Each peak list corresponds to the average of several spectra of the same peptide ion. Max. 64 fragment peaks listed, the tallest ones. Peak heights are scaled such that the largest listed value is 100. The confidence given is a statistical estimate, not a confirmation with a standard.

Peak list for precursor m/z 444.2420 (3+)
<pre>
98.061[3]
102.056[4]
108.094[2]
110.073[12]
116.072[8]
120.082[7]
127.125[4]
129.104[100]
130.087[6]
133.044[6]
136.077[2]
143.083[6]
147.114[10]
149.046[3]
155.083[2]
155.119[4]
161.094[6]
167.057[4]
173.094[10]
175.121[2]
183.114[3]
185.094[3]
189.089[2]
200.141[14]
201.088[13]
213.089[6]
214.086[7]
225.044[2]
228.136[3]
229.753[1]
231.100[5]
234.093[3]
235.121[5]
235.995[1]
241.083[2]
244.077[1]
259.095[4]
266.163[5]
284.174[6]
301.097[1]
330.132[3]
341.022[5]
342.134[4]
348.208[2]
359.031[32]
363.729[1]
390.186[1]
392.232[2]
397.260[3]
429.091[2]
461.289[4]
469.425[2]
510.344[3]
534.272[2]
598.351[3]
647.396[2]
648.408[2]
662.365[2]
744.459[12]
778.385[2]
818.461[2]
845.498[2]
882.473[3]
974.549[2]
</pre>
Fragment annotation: 147.11 y_1 +K; 284.17 y_2 +H; 397.26 y_3 +I; 510.34 y_4 +L; 744.46 y_6 +PH; 845.50 y_7 +T; 974.55 y_8 +E; 228.14 b_2 +[+57.0215]-VA; 130.09 y_1-NH3; 266.16 y_2-H2O; 129.10 a_1; 200.14 a_2; 173.09 internal AE-CO; 201.09 internal AE; 213.09 internal ET-H2O; 231.10 internal ET; 235.12 internal PH; 241.08 internal EE-H2O; 259.10 internal EE; 330.13 internal AEE; 348.21 internal PHL; 461.29 internal PHLI; 598.35 internal PHLIH; 102.06 imm(E); 110.07 imm(H)
Leading candidate: [+57.0215]-VAEETPHLIHK
Confidence in the match: 98%
Next best: none
Chemical formula: C59H95N17O18; Matched intensity: 62%; Protein match: Succinate--CoA ligase [ADP-forming] subunit beta (sucC, P0A836); Stretches of unproven order: V1-A2, P6-H7

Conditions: The sample originates from Escherichia coli. Fragmentation by HCD.